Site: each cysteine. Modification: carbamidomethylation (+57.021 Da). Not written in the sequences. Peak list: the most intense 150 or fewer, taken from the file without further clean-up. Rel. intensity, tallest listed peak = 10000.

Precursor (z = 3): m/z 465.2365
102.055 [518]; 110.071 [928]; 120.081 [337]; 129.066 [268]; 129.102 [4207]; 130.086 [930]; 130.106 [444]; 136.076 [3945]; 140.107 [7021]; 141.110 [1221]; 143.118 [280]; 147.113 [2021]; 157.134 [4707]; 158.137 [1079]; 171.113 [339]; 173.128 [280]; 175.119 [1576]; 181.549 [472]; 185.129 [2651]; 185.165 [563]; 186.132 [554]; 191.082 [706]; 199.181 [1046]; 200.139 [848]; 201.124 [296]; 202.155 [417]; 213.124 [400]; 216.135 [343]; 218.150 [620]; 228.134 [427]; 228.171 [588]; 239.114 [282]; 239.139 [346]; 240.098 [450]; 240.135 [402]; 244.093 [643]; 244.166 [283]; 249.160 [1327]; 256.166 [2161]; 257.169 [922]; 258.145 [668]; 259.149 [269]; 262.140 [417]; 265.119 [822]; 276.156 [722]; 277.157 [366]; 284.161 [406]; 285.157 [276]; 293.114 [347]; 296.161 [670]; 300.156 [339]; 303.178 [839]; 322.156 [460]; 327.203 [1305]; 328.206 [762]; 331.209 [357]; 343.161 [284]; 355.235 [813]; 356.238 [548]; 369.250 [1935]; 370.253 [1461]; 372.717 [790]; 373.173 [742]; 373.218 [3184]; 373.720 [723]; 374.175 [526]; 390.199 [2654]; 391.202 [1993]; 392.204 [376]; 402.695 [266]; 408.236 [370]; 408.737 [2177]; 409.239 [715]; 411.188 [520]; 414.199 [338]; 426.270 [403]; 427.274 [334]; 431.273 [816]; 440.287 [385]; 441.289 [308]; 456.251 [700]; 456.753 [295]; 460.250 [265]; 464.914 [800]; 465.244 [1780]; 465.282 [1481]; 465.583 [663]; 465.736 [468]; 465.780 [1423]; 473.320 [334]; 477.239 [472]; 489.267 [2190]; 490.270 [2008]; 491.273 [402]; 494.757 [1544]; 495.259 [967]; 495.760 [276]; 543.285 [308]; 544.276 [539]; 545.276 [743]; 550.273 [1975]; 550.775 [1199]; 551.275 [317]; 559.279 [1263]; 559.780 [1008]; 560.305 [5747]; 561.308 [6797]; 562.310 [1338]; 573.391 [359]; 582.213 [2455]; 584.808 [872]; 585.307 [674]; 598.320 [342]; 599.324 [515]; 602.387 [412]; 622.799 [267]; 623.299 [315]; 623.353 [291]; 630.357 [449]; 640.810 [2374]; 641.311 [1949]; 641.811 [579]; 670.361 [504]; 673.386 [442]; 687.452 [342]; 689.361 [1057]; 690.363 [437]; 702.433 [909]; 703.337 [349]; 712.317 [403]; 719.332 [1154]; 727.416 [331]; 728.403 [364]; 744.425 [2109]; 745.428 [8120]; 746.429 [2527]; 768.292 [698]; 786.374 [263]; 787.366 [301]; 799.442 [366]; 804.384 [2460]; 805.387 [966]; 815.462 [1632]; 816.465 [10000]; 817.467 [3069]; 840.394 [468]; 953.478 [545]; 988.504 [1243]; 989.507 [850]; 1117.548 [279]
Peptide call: IYEK[Propionyl]DEEKQR
Probability correct: 0.90
Also possible: none found
Modifications: propionylation on K4; Calculated mass: 1392.6885 Da; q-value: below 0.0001; Taxon: Homo sapiens; Measured neutral mass: 1392.688 Da
Fragment matches: 102.055 [imm E], 136.076 [imm Y], 175.119 [y1], 249.160 [a2], 303.178 [y2], 402.695 [y6²⁺], 431.273 [y3], 494.757 [y7²⁺], 495.259 [y7²⁺ isotope], 495.760 [y7²⁺ 2nd isotope], 543.285 [y4-NH3], 550.273 [y8-H2O²⁺], 550.775 [y8-H2O²⁺ isotope], 551.275 [y8-H2O²⁺ 2nd isotope], 559.279 [y8²⁺], 559.780 [y8²⁺ isotope], 640.810 [y9²⁺], 641.311 [y9²⁺ isotope], 641.811 [y9²⁺ 2nd isotope], 689.361 [y5], 690.363 [y5 isotope], 786.374 [y6-H2O], 787.366 [y6-NH3], 804.384 [y6], 805.387 [y6 isotope], 988.504 [y7], 989.507 [y7 isotope], 1117.548 [y8]

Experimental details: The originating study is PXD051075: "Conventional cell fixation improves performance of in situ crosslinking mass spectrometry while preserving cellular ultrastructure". Organisms in this study: Escherichia coli and Homo sapiens. Experimental condition: strain: A549; material: cells; treatment: no fixation; dose: 1 mM labeling reagent; time: 30 min labeling; medium: Ham's F-12K with 10% FBS. Proteins were digested with trypsin. Fragmentation was carried out by HCD, with Orbitrap Eclipse as the instrument.